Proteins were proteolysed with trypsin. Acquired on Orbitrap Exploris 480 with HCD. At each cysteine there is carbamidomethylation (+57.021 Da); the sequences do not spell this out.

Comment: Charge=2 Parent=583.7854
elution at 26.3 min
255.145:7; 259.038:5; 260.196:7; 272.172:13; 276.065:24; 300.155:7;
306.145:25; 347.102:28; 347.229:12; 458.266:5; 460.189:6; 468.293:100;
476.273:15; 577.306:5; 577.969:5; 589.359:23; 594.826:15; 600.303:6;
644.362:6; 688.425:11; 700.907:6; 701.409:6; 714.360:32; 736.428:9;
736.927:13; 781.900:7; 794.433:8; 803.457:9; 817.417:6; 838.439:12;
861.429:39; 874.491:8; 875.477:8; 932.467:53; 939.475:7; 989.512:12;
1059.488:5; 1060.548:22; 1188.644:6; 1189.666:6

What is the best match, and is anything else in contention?
AYAFMDPVPR
Probability correct: 0.99

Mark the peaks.
468.293 -> y4, 932.467 -> y8, 861.429 -> y7, 714.360 -> y6, 306.145 -> b3, 272.172 -> y2, 255.145 -> y2-NH3
Apparently also in the isolation window: CDALVKADADVIESIK/3 at m/z 582.97, with 260.196 -> y2, 276.065 -> b2, 347.102 -> b3, 347.229 -> y3, 460.189 -> b4, 476.273 -> y4, 589.359 -> y5, 688.425 -> y6, 803.457 -> y7, 874.491 -> y8, 989.512 -> y9, 1060.548 -> y10, 1188.644 -> y11